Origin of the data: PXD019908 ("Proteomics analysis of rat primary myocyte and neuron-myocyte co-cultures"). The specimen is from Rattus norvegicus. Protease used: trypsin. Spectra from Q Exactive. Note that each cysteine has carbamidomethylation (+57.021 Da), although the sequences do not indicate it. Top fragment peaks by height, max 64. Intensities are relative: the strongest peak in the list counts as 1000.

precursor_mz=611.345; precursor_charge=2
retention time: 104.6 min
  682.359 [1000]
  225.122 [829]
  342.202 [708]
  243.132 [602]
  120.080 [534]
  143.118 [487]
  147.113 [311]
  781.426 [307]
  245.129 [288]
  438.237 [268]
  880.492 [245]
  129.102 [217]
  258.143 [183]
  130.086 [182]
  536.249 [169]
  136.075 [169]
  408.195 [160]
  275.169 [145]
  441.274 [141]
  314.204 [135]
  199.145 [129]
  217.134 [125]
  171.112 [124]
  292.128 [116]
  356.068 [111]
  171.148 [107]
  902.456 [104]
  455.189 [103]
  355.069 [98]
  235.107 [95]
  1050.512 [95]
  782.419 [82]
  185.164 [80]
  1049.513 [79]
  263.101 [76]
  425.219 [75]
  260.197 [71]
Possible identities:
* [Acetyl]-SLVVVPFYQK (prob. 99%)
Modifications: acetylation on the N-terminus
Molecular formula: C60H92N12O15
Matched intensity: 79%
Bonds covered: 7 of 9
Source protein: Myomesin 2 (Myom2, A0A8I6AC90)
Location: 61-70
Measured neutral mass: 1220.675 Da
Order taken from the database: S1-L2, P6-F7
Explained peaks: y5+ 682.36 | b2-H2O+ 225.12 | b3+ 342.20 | b2+ 243.13 | imm(F) 120.08 | y1+ 147.11 | y6+ 781.43 | internal-PF 245.13 | y3+ 438.24 | y7+ 880.49 | y1-H2O+ 129.10 | y2-NH3+ 258.14 | y1-NH3+ 130.09 | internal-PFYQ 536.25 | imm(Y) 136.08 | y2+ 275.17 | b4+ 441.27 | a3+ 314.20 | internal-VV 199.15 | internal-PF-CO 217.13 | internal-YQ 292.13 | internal-VV-CO 171.15